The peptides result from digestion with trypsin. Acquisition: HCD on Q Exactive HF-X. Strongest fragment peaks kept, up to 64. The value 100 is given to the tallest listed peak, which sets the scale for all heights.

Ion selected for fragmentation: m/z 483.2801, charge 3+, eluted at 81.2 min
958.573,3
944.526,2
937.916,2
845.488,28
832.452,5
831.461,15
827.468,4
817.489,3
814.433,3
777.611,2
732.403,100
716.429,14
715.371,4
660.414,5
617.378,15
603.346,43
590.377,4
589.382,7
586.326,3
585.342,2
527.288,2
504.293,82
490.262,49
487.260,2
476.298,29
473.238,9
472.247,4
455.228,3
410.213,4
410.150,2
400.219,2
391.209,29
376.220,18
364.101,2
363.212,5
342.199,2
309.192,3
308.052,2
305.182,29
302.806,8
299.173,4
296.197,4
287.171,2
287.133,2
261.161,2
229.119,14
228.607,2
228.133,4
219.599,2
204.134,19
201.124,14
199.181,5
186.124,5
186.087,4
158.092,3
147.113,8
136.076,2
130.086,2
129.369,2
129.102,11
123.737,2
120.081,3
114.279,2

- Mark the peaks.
  - 732.403: b6
- 504.293: b4
- 490.262: y5
- 603.346: y6
- 305.182: y3
- 476.298: a4
- 391.209: b3
- 845.488: b7
- 204.134: y2
- 376.220: y4
- 831.461: y8
- 617.378: b5
- 229.119: internal-LD
- 201.124: internal-LD-CO
- 716.429: y7
- 129.102: y1-H2O
- 473.238: y5-NH3
- 147.113: y1
- 589.382: a5
- 363.212: a3
- 186.124: y2-H2O
- 299.173: internal-LNA
- 715.371: b6-NH3
- 228.133: internal-LN
- 472.247: y5-H2O
- 186.087: internal-NA
- 814.433: y8-NH3
- 817.489: a7
- 120.081: imm(F)
- 158.092: internal-NA-CO
- 958.573: b8
- 309.192: b5^2
- 130.086: y1-NH3
- 287.133: internal-NAT
- 400.219: internal-LNAT
- 287.171: y3-H2O
- 261.161: internal-FL

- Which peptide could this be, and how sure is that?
  RSFLLDLLNATGK (0.99)

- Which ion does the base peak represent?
  Assignment for m/z 732.403: b6, i.e. the first 6 residues (RSFLLD), charge 1+.

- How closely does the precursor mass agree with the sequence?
  m/z calculated: 483.2804. Resulting error: -0.7 ppm.

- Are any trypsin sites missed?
  1, namely after R1.